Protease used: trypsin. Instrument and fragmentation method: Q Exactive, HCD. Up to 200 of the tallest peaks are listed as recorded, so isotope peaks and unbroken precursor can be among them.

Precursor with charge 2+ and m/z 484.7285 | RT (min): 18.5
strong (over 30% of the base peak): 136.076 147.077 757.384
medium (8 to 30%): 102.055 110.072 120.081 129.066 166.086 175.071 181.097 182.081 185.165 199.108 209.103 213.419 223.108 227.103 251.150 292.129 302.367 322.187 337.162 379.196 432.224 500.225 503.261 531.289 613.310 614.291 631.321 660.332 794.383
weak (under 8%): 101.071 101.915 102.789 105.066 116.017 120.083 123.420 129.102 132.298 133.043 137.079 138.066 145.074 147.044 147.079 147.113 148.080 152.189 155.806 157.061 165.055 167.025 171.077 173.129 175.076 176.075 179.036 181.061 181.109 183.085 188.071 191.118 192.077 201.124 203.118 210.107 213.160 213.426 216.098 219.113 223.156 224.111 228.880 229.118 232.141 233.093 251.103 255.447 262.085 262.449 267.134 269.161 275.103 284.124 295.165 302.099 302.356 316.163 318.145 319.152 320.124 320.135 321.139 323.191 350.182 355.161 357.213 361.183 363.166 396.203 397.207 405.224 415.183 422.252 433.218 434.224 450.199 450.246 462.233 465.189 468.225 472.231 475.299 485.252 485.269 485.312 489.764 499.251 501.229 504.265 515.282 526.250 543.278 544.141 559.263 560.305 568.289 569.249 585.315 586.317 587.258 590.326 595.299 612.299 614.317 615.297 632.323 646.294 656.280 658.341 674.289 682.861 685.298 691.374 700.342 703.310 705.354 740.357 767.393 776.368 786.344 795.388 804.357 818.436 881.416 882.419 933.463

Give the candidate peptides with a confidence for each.
- SSYQAHLY: confident

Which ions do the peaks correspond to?
136.076 immonium Y, 147.077 a2, 175.071 b2, 432.224 y3, 503.261 y4, 794.383 y6, 631.321 y5, 110.072 immonium H, 500.225 internal YQAH, 337.162 internal QAH, 322.187 internal AHL, 614.291 y5-NH3, 182.081 y1, 320.124 b3-H2O, 450.246 internal QAHL, 795.388 y6 isotope, 295.165 y2, 137.079 immonium Y isotope, 101.071 immonium Q, 632.323 y5 isotope, 881.416 y7, 504.265 y4 isotope, 157.061 b2-H2O, 363.166 internal YQA, 501.229 internal YQAH isotope, 615.297 y5-NH3 isotope, 674.289 b6, 148.080 a2 isotope, 316.163 y5^2, 646.294 a6, 882.419 y7 isotope, 485.252 y4-H2O, 656.280 b6-H2O, 323.191 internal AHL isotope, 450.199 internal SYQA, 176.075 b2 isotope, 183.085 y1 isotope

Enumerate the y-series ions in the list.
y1, y2, y3, y4, y5, y6 and y7.

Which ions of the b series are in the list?
b2 and b6.

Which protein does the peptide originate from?
Outer membrane protein assembly factor BamA (yaeT, A0A378K4Y5), residues 623 to 630; it is shared, with other genes numbering 2.

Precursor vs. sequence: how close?
+2.6 ppm, based on a calculated m/z of 484.7272.